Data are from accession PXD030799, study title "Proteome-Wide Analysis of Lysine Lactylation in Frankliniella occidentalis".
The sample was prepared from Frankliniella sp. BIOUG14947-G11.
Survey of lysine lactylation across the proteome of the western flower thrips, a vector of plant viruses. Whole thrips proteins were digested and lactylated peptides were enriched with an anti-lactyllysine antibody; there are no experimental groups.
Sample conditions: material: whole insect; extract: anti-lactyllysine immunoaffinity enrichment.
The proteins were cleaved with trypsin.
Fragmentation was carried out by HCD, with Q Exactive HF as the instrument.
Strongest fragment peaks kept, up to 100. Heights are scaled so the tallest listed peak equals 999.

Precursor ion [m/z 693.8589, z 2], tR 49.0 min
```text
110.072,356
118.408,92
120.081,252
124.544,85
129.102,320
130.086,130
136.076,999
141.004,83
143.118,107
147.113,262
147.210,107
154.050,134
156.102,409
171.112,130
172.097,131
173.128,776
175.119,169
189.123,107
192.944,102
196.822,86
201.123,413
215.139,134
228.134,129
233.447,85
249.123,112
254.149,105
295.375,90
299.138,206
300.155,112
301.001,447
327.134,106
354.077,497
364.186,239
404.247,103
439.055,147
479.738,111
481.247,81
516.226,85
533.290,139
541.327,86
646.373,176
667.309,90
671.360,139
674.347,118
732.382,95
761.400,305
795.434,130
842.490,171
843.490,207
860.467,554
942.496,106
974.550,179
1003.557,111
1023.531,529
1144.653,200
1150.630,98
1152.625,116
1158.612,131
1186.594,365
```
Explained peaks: {"147.11": "y1 +K", "404.25": "y3 +GK[Lactyl]", "533.29": "y4 +E", "646.37": "y5 +I", "761.40": "y6 +D", "860.47": "y7 +V", "1023.53": "y8 +Y", "1186.59": "y9 +Y", "201.12": "b2 +SL", "364.19": "b3 +Y", "129.10": "y1-H2O", "130.09": "y1-NH3", "173.13": "a2", "299.14": "internal-YY-CO", "300.16": "internal-IEG", "327.13": "internal-YY", "136.08": "immonium Y"}
Call: SLYYVDIEGK[Lactyl]K, 0.90
PTMs: lactylation on K10; Chemical formula: C64H99N13O21; Theoretical neutral mass: 1385.7078 Da; Precursor mass error: -3.3 ppm; Bond coverage: 8 of 10; Protein: Regucalcin (LOC113205253, A0A6J1S6C6)